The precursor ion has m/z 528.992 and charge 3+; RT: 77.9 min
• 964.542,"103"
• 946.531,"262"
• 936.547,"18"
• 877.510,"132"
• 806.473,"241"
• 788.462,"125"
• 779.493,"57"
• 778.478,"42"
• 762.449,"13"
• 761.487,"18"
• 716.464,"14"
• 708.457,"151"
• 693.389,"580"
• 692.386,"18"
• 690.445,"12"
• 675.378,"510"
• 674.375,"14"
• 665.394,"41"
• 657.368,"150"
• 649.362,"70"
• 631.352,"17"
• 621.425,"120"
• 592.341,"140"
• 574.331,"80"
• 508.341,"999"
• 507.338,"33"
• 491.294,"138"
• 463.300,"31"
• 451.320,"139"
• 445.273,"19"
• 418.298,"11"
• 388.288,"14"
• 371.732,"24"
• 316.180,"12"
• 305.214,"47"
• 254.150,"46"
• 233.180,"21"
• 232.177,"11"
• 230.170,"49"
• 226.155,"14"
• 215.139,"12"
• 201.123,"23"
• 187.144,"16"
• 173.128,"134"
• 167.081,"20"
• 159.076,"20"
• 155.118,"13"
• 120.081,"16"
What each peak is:
  451.320 y1
  508.341 y2
  621.425 y3
  708.457 y4
  779.493 y5
  491.294 b1
  592.341 b2
  693.389 b3
  806.473 b4
  877.510 b5
  964.542 b6
  690.445 y4-H2O
  761.487 y5-H2O
  574.331 b2-H2O
  675.378 b3-H2O
  788.462 b4-H2O
  946.531 b6-H2O
  463.300 a1
  665.394 a3
  778.478 a4
  936.547 a6
  159.076 AS internal
  173.128 SI-CO internal
  187.144 TL-CO internal
  201.123 SI internal
  215.139 TL internal
  305.214 tag ion
Putative peptide: (+304.21)-WTTLASIGK(+304.21)
Probability: 0.99
Modified residues: a TMTpro tag on the N-terminus and a TMTpro tag on K9
Chemical formula: C61[13C]14H123N13[15N]4O19
Calculated monoisotopic mass: 1583.9532 Da
Intensity explained: 88%
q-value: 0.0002

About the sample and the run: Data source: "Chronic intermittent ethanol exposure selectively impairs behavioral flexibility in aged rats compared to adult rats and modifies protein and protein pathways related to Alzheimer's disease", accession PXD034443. Source organism: Rattus norvegicus. Proteolytic enzyme: trypsin. Which instrument? Q Exactive HF.